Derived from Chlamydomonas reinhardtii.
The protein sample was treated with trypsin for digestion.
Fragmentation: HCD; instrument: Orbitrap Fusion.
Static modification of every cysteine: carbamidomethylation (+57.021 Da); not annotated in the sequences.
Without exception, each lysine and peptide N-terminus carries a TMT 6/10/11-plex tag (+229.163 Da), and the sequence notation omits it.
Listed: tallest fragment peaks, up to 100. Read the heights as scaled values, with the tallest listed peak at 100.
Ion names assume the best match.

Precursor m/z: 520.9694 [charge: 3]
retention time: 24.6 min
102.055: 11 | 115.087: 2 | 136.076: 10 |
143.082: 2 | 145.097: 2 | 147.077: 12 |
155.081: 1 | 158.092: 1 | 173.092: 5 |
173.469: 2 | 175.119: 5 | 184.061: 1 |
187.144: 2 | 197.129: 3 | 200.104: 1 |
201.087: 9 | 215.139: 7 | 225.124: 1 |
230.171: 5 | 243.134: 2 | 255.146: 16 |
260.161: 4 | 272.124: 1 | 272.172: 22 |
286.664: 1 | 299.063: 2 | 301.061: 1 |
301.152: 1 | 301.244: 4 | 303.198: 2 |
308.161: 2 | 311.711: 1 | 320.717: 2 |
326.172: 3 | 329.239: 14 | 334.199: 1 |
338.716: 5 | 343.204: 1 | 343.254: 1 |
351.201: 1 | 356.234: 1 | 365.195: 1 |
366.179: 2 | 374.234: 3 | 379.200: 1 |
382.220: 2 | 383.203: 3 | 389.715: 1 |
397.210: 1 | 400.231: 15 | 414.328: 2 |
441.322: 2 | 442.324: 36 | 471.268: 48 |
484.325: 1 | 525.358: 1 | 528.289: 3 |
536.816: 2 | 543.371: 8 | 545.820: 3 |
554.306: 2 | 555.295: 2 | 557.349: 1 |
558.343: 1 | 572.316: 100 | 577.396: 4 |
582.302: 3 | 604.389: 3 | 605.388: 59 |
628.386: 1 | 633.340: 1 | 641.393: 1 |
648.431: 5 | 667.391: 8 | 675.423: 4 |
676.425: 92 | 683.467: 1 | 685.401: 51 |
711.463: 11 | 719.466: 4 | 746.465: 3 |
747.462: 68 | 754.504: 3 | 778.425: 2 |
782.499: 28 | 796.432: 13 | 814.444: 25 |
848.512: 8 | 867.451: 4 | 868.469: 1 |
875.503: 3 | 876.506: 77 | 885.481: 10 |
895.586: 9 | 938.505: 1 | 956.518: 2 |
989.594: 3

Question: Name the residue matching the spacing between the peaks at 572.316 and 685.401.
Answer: The peaks are 113.085 apart, matching leucine or isoleucine (L/I) with residue mass 113.084.

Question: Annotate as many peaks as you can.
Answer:
102.055 → immonium E
115.087 → int AA-28
136.076 → immonium Y
143.082 → int AA
145.097 → int TA-28
155.081 → int TA-18
158.092 → y1-17
173.092 → int TA
175.119 → y1
187.144 → int LT-28
197.129 → int LT-18
200.104 → int AQ
201.087 → int AE
215.139 → int LT
225.124 → int EL-18
230.171 → intact tag
243.134 → int EL
255.146 → y2-17
272.124 → int AAE
272.172 → y2
286.664 → y5^2
301.152 → int TAQ
301.244 → a1
329.239 → b1
334.199 → y6-18^2
343.204 → y6^2
382.220 → y3-18
383.203 → y3-17
400.231 → y3
414.328 → a2
442.324 → b2
471.268 → y4
554.306 → y5-18
555.295 → y5-17
572.316 → y5
577.396 → a3
605.388 → b3
648.431 → a4
667.391 → y6-18
676.425 → b4
685.401 → y6
719.466 → a5
747.462 → b5
796.432 → y7-18
814.444 → y7
848.512 → a6
876.506 → b6
885.481 → y8
938.505 → y9-18
956.518 → y9
989.594 → b7

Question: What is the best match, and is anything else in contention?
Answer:
* VIYAAELTAQPR | 99%

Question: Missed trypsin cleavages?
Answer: Missed cleavages: none.

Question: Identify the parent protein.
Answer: Elongation factor Tu, chloroplastic (CHLRE_12g516200v5, A8JHX9), residues 715 to 726.